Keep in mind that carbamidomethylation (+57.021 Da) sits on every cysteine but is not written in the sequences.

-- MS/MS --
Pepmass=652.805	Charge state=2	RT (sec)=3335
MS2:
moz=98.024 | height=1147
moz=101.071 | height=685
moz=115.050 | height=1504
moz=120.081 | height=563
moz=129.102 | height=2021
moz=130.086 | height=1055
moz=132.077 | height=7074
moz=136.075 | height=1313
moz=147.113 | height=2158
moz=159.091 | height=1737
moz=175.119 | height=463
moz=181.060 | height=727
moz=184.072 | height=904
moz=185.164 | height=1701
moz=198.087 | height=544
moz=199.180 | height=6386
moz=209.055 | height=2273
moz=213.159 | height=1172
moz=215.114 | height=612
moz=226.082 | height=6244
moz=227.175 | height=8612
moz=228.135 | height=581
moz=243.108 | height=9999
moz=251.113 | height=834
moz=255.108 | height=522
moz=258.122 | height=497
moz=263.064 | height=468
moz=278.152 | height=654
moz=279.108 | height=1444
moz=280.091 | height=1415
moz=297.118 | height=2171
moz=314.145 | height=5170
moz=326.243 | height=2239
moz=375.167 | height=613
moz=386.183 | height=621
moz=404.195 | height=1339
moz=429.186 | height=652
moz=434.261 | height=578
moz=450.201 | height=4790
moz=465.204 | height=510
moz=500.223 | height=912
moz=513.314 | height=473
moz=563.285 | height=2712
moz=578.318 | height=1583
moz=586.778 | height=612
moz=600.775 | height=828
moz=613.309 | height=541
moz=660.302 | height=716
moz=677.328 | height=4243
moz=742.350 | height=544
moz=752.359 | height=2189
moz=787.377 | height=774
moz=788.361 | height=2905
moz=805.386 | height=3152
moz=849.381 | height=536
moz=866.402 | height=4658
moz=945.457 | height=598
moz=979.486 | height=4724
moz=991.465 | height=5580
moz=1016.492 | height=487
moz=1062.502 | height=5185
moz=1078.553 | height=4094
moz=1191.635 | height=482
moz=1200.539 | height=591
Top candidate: NQAWQNIGS(+27.99)MK
Est. probability: 90%
Share of listed intensity explained: 50%
Backbone bonds with an ion: 8 of 10
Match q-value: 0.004
From protein: Outer membrane protein (PBR_0332, D8DXY3)
Taxon: Segatella baroniae
Neutral mass: 1303.595 Da
Order not shown by the fragments: N1-Q2, G8-S9
Explained peaks: 147.113 is y1; 278.152 is y2; 450.201 is y4; 563.285 is y5; 677.328 is y6; 805.386 is y7; 991.465 is y8; 1062.502 is y9; 243.108 is b2; 314.145 is b3; 500.223 is b4; 129.102 is y1-H2O; 130.086 is y1-NH3; 375.167 is y3-H2O; 660.302 is y6-NH3; 787.377 is y7-H2O; 788.361 is y7-NH3; 586.778 is y10-H2O^2; 226.082 is b2-NH3; 297.118 is b3-NH3; 215.114 is a2; 228.135 is int. NI; 258.122 is int. AW; 386.183 is int. QAW; 429.186 is int. WQN; 101.071 is immonium Q; 159.091 is immonium W

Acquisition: Species sampled: Segatella baroniae B14. Sample conditions: strain: B14; material: cells; medium: M2-B. Protein cleavage by trypsin. The measurements used Q Exactive HF as the mass spectrometer and HCD for fragmentation.